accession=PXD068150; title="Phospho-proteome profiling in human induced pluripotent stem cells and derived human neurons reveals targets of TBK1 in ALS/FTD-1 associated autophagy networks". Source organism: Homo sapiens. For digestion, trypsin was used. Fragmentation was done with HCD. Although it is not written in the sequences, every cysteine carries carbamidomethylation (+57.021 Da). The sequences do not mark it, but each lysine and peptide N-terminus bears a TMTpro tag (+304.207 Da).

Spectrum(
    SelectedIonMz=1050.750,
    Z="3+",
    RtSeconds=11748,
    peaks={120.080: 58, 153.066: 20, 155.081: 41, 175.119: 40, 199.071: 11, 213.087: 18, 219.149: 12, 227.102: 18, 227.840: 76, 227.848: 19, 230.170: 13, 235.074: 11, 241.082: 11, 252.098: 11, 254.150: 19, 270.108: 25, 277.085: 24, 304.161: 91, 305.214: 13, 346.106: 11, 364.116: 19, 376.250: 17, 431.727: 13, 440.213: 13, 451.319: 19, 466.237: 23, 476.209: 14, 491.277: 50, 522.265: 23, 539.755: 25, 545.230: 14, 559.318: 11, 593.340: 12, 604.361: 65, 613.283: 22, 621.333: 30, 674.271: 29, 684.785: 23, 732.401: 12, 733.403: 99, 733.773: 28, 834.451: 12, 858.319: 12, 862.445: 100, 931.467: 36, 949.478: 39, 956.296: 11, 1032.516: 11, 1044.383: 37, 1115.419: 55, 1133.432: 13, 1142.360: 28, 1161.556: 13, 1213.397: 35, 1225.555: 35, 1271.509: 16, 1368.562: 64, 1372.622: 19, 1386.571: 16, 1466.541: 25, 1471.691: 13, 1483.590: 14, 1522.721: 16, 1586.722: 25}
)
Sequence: ADLEESM(+15.99)EFVDPGVAGES(+79.97)DES(+79.97)GDER - almost certain
Modified residues: oxidation on M7, phosphorylation on S18 and phosphorylation on S21; Bond coverage: 13 of 24; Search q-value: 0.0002; Protein match: Beclin 1-associated autophagy-related key regulator (ATG14, Q6ZNE5); Species: Homo sapiens; Precursor neutral mass: 3149.228 Da
Peak labels: 120.080 (F immonium), 155.081 (internal PG), 175.119 (y1), 213.087 (internal DP), 235.074 (internal SM(+15.99)), 254.150 (internal PGV), 270.108 (internal DPG), 277.085 (internal M(+15.99)E), 304.161 (y2), 305.214 (whole tag), 346.106 (internal ESM(+15.99)-H2O), 364.116 (internal ESM(+15.99)), 376.250 (b1), 476.209 (y4), 491.277 (b2), 545.230 (y5-H3PO4), 604.361 (b3), 674.271 (y6-H3PO4), 733.403 (b4), 733.773 (y14-H3PO4^2), 834.451 (a5), 862.445 (b5), 931.467 (b6-H2O), 949.478 (b6), 956.296 (y8-H3PO4), 1032.516 (b7-CH4SO), 1142.360 (y10-H3PO4), 1161.556 (b8-CH4SO), 1213.397 (y11-H3PO4), 1225.555 (b8), 1372.622 (b9), 1466.541 (y14-H3PO4), 1471.691 (b10), 1522.721 (b11-CH4SO), 1586.722 (b11)